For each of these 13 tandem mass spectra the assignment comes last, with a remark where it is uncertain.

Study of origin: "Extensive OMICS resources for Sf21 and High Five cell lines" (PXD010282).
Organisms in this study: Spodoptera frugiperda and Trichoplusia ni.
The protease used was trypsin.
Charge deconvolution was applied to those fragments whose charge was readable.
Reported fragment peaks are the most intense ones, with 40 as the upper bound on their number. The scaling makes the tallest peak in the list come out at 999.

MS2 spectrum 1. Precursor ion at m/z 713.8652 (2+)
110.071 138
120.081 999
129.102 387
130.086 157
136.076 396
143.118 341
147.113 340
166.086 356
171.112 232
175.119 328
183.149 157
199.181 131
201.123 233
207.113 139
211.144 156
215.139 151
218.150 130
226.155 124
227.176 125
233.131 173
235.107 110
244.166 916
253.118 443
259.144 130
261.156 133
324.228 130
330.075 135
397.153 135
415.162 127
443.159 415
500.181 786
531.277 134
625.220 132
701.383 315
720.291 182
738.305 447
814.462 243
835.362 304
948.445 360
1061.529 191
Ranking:
  C(pyrocam)GELGLLGITADPK, moderate, 70%
  something unlisted, very low, 30%
Precursor neutral mass: 1425.716 Da
Explained peaks: {"129.102": "y1-18", "130.086": "y1-17", "147.113": "y1", "226.155": "y2-18", "244.166": "y2", "330.075": "b3", "415.162": "a4", "443.159": "b4", "500.181": "b5", "531.277": "y5", "701.383": "y7", "814.462": "y8"}

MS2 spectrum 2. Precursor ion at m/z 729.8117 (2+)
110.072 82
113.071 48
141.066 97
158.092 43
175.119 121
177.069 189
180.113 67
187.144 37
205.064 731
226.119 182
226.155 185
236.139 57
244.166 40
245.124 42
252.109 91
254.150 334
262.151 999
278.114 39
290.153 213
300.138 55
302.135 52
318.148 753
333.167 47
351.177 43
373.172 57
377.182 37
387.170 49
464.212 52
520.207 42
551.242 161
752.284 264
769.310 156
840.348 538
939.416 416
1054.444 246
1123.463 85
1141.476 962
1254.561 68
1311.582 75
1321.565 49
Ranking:
  M(ox)GISDVAW(diox)SSDSR, high, 90%
Calculated mass: 1457.6093 Da
Precursor neutral mass: 1457.609 Da
Order not shown by the fragments: none
Explained peaks: {"141.066": "b2-64", "158.092": "y1-17", "175.119": "y1", "177.069": "a2", "205.064": "b2", "245.124": "y2-17", "254.150": "b3-64", "262.151": "y2", "290.153": "a3", "300.138": "b3-18", "302.135": "int. SDV", "318.148": "b3", "373.172": "int. GISD", "377.182": "y3", "387.170": "b4-18", "464.212": "y4", "520.207": "b5", "551.242": "y5", "752.284": "y6-17", "769.310": "y6", "840.348": "y7", "939.416": "y8", "1054.444": "y9", "1123.463": "y10-18", "1141.476": "y10", "1254.561": "y11", "1311.582": "y12"}

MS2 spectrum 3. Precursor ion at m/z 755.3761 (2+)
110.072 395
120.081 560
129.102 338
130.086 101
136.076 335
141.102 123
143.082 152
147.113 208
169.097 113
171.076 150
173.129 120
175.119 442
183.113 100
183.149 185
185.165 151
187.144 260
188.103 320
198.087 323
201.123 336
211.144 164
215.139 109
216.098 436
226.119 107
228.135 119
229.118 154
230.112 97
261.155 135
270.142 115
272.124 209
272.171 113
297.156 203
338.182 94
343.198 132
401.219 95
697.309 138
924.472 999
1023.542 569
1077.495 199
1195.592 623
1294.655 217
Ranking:
  NTVGDVPLW(kyn)WYR, low, 45%
  NTVGDVPLWW(kyn)YR, low, 45%
Too few site-determining ions to place the modification firmly.
From protein: Ribosome biogenesis protein BOP1 homolog (LOC118267906, A0A9R0ETG4)
Precursor neutral mass: 1508.738 Da
Explained peaks, assuming the first: {"136.076": "immonium Y", "173.129": "int. TV-28", "175.119": "y1", "183.113": "int. TV-18", "183.149": "int. PL-28", "188.103": "a2", "198.087": "b2-18", "201.123": "int. TV", "211.144": "int. PL", "216.098": "b2", "272.124": "int. VGD", "297.156": "b3-18", "338.182": "y2", "401.219": "int. PLW(kyn)", "697.309": "y4-17", "924.472": "y6", "1023.542": "y7", "1195.592": "y9", "1294.655": "y10"}

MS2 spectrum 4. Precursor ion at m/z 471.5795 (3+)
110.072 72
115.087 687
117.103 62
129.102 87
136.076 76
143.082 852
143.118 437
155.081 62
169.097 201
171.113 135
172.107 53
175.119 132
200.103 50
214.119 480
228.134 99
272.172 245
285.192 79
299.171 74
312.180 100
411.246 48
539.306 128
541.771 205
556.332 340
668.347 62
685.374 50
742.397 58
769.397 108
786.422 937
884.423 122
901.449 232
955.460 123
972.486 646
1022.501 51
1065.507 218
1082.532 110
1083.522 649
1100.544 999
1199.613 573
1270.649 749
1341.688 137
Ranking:
  AAAVQADTEQRPR, very high, 99%
Calculated mass: 1411.7168 Da
Precursor neutral mass: 1411.717 Da
Order not shown by the fragments: Q10-R11
Explained peaks: {"115.087": "a2", "143.082": "b2", "143.118": "int. AV-28", "171.113": "int. AV", "172.107": "int. QA-28", "175.119": "y1", "200.103": "int. QA", "214.119": "b3", "228.134": "int. VQ", "272.172": "y2", "299.171": "int. AVQ", "411.246": "y3-17", "539.306": "y4-17", "541.771": "y9-18^2", "556.332": "y4", "668.347": "y5-17", "685.374": "y5", "769.397": "y6-17", "786.422": "y6", "884.423": "y7-17", "901.449": "y7", "955.460": "y8-17", "972.486": "y8", "1082.532": "y9-18", "1083.522": "y9-17", "1100.544": "y9", "1199.613": "y10", "1270.649": "y11", "1341.688": "y12"}

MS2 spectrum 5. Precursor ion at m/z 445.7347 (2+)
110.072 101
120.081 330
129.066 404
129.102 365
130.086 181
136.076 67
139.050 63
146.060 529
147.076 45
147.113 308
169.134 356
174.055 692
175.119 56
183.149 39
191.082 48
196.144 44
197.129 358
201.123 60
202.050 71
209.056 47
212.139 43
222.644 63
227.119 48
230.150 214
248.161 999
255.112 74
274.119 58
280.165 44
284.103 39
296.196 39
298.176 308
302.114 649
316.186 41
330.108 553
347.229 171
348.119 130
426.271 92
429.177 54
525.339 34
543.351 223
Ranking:
  EW(diox)VPVTK, high, 90%
Calculated mass: 889.4545 Da
From protein: Small ribosomal subunit protein uS5 (LOC118263612, Q8I865)
Precursor neutral mass: 889.455 Da
Order not shown by the fragments: E1-W2
Explained peaks: {"129.102": "y1-18", "130.086": "y1-17", "147.113": "y1", "222.644": "y4^2", "230.150": "y2-18", "248.161": "y2", "280.165": "int. PVT-18", "296.196": "int. VPV", "298.176": "int. PVT", "330.108": "b2-18", "347.229": "y3", "348.119": "b2", "426.271": "y4-18", "429.177": "b3-18", "525.339": "y5-18", "543.351": "y5"}

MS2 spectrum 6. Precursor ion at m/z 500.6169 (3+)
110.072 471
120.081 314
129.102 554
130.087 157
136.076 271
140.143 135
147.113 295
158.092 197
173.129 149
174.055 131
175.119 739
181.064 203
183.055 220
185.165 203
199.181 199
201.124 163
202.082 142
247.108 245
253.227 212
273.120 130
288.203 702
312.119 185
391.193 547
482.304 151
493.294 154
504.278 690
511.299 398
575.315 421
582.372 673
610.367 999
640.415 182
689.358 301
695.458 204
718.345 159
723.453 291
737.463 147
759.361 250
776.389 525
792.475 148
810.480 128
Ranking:
  RPIGSVLSNALSER with an M+1 precursor, very high, 99%
Calculated mass: 1497.8263 Da
Precursor neutral mass: 1498.829 Da (M+1 peak)
Order not shown by the fragments: R1-S5, S12-E13
Explained peaks: {"158.092": "y1-17", "173.129": "int. LS-28", "175.119": "y1", "201.124": "int. LS", "202.082": "int. SN", "273.120": "int. SNA", "391.193": "y3", "504.278": "y4", "511.299": "b5", "575.315": "y5", "582.372": "a6", "610.367": "b6", "689.358": "y6", "695.458": "a7", "723.453": "b7", "759.361": "y7-17", "776.389": "y7", "792.475": "b8-18", "810.480": "b8"}

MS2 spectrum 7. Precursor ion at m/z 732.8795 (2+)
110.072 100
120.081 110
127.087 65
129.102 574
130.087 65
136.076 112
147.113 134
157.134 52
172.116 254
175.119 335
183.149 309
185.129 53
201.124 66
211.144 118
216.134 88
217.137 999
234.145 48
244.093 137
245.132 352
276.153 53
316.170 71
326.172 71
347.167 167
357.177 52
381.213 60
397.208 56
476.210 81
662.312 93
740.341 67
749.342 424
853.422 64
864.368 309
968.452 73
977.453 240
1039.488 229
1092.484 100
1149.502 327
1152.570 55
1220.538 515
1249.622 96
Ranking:
  SKPIADINNMFSK, very high, 99%
Calculated mass: 1463.7442 Da
Precursor neutral mass: 1463.744 Da
Order not shown by the fragments: S1-K2, N8-M10
Explained peaks: {"120.081": "immonium F", "129.102": "y1-18", "130.087": "y1-17", "147.113": "y1", "216.134": "b2", "234.145": "y2", "381.213": "y3", "740.341": "y6", "853.422": "y7", "968.452": "y8", "1039.488": "y9", "1152.570": "y10", "1249.622": "y11"}

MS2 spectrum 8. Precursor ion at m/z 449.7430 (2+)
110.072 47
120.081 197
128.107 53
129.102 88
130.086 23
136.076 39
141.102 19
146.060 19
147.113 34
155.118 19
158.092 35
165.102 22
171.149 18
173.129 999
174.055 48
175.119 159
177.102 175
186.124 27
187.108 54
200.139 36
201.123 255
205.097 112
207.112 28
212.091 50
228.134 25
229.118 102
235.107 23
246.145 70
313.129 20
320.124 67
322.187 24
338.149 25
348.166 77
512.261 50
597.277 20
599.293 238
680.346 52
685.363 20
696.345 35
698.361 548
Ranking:
  TVVSFW(kyn)R, high, 90%
Calculated mass: 897.4709 Da
Precursor neutral mass: 897.471 Da
Order not shown by the fragments: T1-V2, F5-W6
Explained peaks: {"120.081": "immonium F", "158.092": "y1-17", "173.129": "a2", "175.119": "y1", "187.108": "int. VS", "201.123": "b2", "207.112": "int. SF-28", "235.107": "int. SF", "338.149": "int. FW(kyn)", "348.166": "y2-17", "512.261": "y3", "599.293": "y4", "680.346": "y5-18", "698.361": "y5"}

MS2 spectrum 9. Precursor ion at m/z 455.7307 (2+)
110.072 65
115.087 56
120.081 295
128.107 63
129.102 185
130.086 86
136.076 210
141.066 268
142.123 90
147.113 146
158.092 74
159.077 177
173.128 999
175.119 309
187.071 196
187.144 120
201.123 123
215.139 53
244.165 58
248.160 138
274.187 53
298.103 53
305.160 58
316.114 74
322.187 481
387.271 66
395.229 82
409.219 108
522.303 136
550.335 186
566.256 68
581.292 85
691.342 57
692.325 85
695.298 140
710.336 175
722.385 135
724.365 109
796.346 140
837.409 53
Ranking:
  ADGDYLVR with an M+2 precursor, very high, 99%
Calculated mass: 907.4399 Da
Precursor neutral mass: 909.447 Da (M+2 peak)
Order not shown by the fragments: G3-D4
Explained peaks: {"136.076": "immonium Y", "158.092": "y1-17", "159.077": "a2", "175.119": "y1", "187.071": "b2", "274.187": "y2", "387.271": "y3", "550.335": "y4", "722.385": "y6", "837.409": "y7"}

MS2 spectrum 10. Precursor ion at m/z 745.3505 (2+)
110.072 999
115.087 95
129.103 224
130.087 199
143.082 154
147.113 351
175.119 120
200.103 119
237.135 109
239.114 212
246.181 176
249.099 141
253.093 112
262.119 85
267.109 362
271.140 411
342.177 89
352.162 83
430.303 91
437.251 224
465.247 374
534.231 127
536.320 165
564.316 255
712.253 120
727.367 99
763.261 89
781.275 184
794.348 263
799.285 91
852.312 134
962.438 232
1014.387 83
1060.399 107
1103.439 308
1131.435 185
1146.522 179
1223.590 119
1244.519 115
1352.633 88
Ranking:
  HEDSNESAW(kyn)ALVK, high, 90%
Calculated mass: 1488.6845 Da
Precursor neutral mass: 1488.686 Da
Order not shown by the fragments: D3-E6, A8-W9
Explained peaks: {"110.072": "immonium H", "129.103": "y1-18", "130.087": "y1-17", "147.113": "y1", "239.114": "a2", "246.181": "y2", "249.099": "b2-18", "262.119": "int. AW(kyn)", "267.109": "b2", "430.303": "y4", "712.253": "b6", "781.275": "b7-18", "799.285": "b7", "852.312": "b8-18", "1060.399": "b9", "1103.439": "a10", "1131.435": "b10", "1223.590": "y11", "1244.519": "b11", "1352.633": "y12"}

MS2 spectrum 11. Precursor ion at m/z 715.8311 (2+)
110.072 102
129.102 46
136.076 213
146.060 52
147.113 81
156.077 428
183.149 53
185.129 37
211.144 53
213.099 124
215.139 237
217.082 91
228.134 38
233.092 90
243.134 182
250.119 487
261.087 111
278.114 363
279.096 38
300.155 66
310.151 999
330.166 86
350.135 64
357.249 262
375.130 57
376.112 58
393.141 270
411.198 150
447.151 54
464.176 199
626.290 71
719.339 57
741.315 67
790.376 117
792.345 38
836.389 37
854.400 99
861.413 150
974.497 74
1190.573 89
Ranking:
  NYDAIIDSGATPGH, very high, 99%
Calculated mass: 1429.6474 Da
From protein: Glycine N-methyltransferase (LOC118263254, A0A2H1X293)
Precursor neutral mass: 1429.648 Da
Order not shown by the fragments: N1-Y2, S8-A10
Explained peaks: {"110.072": "immonium H", "136.076": "immonium Y", "156.077": "y1", "185.129": "int. AI", "213.099": "y2", "250.119": "a2", "261.087": "b2-17", "278.114": "b2", "279.096": "int. YD", "300.155": "int. DAI", "310.151": "y3", "350.135": "int. YDA", "375.130": "b3-18", "376.112": "b3-17", "393.141": "b3", "411.198": "y4", "447.151": "b4-17", "464.176": "b4", "626.290": "y7", "741.315": "y8", "836.389": "y9-18", "854.400": "y9"}

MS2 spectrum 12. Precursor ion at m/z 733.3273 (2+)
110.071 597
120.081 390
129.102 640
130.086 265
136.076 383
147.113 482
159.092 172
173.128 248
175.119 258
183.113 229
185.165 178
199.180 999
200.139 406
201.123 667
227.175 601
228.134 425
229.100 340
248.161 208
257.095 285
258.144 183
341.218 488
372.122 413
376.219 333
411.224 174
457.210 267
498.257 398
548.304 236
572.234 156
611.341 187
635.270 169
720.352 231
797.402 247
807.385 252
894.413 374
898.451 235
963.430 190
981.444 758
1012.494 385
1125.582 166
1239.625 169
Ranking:
  C(pyrocam)IDISSSGDTATQK, moderate, 75%
  something unlisted, very low, 25%
Precursor neutral mass: 1464.640 Da
Explained peaks: {"129.102": "y1-18", "130.086": "y1-17", "147.113": "y1", "229.100": "a2", "257.095": "b2", "258.144": "y2-17", "372.122": "b3", "376.219": "y3", "548.304": "y5", "572.234": "b5", "720.352": "y7", "807.385": "y8", "894.413": "y9", "963.430": "y10-18", "981.444": "y10"}

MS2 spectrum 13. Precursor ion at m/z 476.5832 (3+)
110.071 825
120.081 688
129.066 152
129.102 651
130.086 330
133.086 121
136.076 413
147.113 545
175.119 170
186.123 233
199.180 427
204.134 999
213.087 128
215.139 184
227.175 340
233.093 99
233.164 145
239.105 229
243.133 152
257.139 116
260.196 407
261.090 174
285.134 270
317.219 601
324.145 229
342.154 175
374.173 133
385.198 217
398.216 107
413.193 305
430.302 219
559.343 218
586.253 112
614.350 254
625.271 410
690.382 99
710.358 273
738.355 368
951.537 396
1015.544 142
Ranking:
  AGFHPDIMEIIGK, very high, 99%
Calculated mass: 1426.7279 Da
From protein: Probable ATP-dependent RNA helicase DDX23 (LOC118262377, A0A2H1VT46)
Precursor neutral mass: 1426.728 Da
Order not shown by the fragments: A1-G2, F3-H4, P5-D6
Explained peaks: {"110.071": "immonium H", "120.081": "immonium F", "129.066": "b2", "129.102": "y1-18", "130.086": "y1-17", "147.113": "y1", "186.123": "y2-18", "199.180": "int. II-28", "204.134": "y2", "213.087": "int. PD", "215.139": "int. EI-28", "227.175": "int. II", "233.093": "int. ME-28", "243.133": "int. EI", "257.139": "int. FH-28", "261.090": "int. ME", "285.134": "int. FH", "317.219": "y3", "342.154": "int. GFH", "374.173": "int. IME", "385.198": "a4", "413.193": "b4", "430.302": "y4", "559.343": "y5", "586.253": "int. PDIME", "625.271": "b6", "690.382": "y6", "710.358": "a7", "738.355": "b7", "1015.544": "y9"}